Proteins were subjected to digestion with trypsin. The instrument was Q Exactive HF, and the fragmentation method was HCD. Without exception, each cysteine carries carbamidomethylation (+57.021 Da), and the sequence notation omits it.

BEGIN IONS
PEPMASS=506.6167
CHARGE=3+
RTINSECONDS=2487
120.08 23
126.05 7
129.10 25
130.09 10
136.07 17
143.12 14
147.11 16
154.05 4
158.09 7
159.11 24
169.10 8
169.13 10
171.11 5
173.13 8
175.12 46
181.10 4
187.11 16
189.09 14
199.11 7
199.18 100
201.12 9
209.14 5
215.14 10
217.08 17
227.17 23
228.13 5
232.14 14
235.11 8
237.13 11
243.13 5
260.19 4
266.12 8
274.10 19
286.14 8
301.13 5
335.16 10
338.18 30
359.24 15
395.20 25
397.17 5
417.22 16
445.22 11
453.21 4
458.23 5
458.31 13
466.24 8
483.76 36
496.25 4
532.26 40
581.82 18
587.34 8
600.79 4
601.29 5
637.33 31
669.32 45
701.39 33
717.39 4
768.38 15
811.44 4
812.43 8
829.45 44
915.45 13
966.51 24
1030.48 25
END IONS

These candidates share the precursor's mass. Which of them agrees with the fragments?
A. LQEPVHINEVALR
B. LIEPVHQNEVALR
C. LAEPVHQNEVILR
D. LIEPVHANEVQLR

Option B: LIEPVHQNEVALR.

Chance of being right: 0.99
What each peak is: y1 = 175.12, y3 = 359.24, y4 = 458.31, y5 = 587.34, y6 = 701.39, y7 = 829.45, y8 = 966.51, y8++ = 483.76, y10++ = 581.82, b2 = 227.17, y1-NH3 = 158.09, y7-H2O = 811.44, y11-H2O++ = 637.33, a2 = 199.18, int. VA-CO = 143.12, int. VA = 171.11, int. VH-CO = 209.14, int. IE-CO = 215.14, int. VH = 237.13, int. IE = 243.13, int. HQ = 266.12
Likely also present: VSEGIDFVHHYGR (3+, m/z 505.91): b2 = 187.11, y2 = 232.14, y3 = 395.20, y4 = 532.26, y5 = 669.32, y6 = 768.38, y7 = 915.45, y8 = 1030.48